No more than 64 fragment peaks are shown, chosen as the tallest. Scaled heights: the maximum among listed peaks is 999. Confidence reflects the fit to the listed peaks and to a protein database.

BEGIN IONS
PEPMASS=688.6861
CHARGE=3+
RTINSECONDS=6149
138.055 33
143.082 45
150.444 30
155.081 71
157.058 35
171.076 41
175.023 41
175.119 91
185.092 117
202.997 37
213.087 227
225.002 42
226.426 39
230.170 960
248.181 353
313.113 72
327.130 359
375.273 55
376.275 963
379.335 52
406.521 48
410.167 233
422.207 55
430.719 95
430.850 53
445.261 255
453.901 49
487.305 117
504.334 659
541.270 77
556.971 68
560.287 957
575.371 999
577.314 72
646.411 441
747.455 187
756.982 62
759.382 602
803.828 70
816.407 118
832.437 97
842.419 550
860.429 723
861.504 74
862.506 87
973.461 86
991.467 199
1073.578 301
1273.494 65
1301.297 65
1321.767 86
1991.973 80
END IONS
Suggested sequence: (tmt)-NTDQATMPDNTAAQK(tmt) (prob. 99%)
Formula: C79[13C]8H144N22[15N]2O31S; Backbone bonds with an ion: 11 of 14; Protein match: Myosin-14 (MYH14, Q7Z406); Position in protein: 385-399; Protein's organism: Homo sapiens; Order not fixed by the main ion series: N1-T2, Q4-A5, P8-D9
Assignments: int AA 143.082, int PD-CO 185.092, int PD 213.087, tag ion 230.170, int PDN 327.130, y1 376.275, b2 445.261, y2-NH3 487.305, y2 504.334, b3 560.287, y3 575.371, y4 646.411, y5 747.455, b5 759.382, a6 832.437, b6-H2O 842.419, b6 860.429, y6 861.504, b7-H2O 973.461, b7 991.467, y8 1073.578

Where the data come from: The sample comes from Homo sapiens. Peptides were produced with trypsin as the protease. Spectra were acquired by HCD fragmentation; the instrument was Q Exactive.